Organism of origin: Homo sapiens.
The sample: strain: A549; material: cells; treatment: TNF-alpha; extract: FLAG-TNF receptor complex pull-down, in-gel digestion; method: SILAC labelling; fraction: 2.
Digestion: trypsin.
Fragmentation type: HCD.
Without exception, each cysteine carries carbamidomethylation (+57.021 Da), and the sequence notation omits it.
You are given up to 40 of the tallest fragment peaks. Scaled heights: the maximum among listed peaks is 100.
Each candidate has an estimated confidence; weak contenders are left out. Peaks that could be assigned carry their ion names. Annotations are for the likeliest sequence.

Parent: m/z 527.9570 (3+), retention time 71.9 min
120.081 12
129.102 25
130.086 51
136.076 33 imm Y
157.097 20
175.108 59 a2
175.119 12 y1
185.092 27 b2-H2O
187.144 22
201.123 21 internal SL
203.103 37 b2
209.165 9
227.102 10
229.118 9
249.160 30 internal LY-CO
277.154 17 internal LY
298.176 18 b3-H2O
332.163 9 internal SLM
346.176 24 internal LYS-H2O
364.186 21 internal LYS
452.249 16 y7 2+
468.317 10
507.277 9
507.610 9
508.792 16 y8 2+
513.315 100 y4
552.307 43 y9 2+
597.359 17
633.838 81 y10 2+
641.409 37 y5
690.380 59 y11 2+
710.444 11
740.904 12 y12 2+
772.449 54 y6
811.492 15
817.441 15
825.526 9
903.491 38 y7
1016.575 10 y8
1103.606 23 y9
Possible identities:
1. TTLYSLMMKPIQR: 99%
PTMs: none; Theoretical neutral mass: 1580.8419 Da; Mass error: +4.6 ppm; Share of listed intensity explained: 76%; Bonds covered: 10 of 12; From protein: Rho guanine nucleotide exchange factor 10 (ARHGEF10, O15013); Residues whose order the peaks leave open: P10-Q12